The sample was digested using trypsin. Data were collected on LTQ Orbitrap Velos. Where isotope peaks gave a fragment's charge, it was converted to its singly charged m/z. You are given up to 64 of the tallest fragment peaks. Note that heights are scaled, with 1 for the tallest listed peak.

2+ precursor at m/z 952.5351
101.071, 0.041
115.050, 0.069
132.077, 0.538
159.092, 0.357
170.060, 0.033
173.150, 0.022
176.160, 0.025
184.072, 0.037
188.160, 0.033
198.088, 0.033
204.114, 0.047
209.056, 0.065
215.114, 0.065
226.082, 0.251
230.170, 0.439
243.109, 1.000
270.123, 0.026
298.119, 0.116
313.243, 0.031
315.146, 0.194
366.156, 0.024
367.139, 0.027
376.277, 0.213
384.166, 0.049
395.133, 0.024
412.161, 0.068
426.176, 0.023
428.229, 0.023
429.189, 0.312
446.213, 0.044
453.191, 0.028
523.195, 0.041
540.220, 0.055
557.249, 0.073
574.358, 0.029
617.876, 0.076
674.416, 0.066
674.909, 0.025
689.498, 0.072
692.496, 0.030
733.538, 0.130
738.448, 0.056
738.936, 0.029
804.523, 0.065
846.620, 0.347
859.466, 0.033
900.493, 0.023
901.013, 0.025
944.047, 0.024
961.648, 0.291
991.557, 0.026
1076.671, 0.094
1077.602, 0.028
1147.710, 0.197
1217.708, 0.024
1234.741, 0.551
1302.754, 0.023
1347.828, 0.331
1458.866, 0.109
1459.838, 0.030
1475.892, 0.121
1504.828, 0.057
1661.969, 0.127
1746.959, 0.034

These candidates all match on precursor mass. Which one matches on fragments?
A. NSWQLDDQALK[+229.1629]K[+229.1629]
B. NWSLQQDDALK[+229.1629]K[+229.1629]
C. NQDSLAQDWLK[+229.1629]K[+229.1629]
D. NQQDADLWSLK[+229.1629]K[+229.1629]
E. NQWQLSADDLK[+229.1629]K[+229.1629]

E, that is, NQWQLSADDLK[+229.1629]K[+229.1629]. Series b and y, matched ions: 3 for A, 5 for B, 6 for C, 7 for D and 17 for E.

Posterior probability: 0.99
Assignments: 101.071 = imm. Q | 159.092 = imm. W | 215.114 = a2 | 226.082 = b2-NH3 | 230.170 = intact tag | 243.109 = b2 | 315.146 = int QW | 376.277 = y1 | 412.161 = b3-NH3 | 428.229 = int WQL | 429.189 = b3 | 540.220 = b4-NH3 | 557.249 = b4 | 574.358 = y6++ | 617.876 = y7++ | 674.416 = y8++ | 733.538 = y2 | 738.448 = y9++ | 846.620 = y3 | 961.648 = y4 | 1076.671 = y5 | 1147.710 = y6 | 1217.708 = y7-NH3 | 1234.741 = y7 | 1347.828 = y8 | 1458.866 = y9-NH3 | 1475.892 = y9 | 1661.969 = y10